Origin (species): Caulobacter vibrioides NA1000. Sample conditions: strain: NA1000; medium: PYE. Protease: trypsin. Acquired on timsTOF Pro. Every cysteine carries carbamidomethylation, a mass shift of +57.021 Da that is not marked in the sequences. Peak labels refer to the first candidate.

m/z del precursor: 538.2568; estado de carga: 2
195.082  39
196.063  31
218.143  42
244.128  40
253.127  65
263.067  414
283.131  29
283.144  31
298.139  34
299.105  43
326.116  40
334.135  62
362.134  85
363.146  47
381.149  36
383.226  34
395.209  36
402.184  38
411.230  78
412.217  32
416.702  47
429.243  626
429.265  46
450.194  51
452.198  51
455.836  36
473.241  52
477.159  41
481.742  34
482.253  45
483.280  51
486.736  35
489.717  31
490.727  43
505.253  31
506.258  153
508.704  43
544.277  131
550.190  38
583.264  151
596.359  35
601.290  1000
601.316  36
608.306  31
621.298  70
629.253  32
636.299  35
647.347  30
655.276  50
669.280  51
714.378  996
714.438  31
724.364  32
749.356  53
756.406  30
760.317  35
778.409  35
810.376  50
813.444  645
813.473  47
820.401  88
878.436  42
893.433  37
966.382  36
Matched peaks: y_4 429.243 | y_5 +D 544.277 | y_6 +G 601.290 | y_7 +L 714.378 | y_8 +V 813.444 | b_2 +DM[Oxidation] 263.067 | b_3 +V 362.134 | y_4-18 411.230 | y_4-17 412.217 | b_3-64 298.139 | b_6-18 629.253 | precursor-64(2+) 506.258
Top candidate: DM[Oxidation]VLGDPNAK
Reliability: firm
Next best: none found
Calculated monoisotopic mass: 1074.5016 Da; Cleavages seen: 5 of 9; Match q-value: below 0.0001; Source protein: Thiol:disulfide interchange protein dsbA (CCNA_00379, A0A0H3C562); Protein's organism: Caulobacter vibrioides; Stretches of unproven order: D1-M2, P7-K10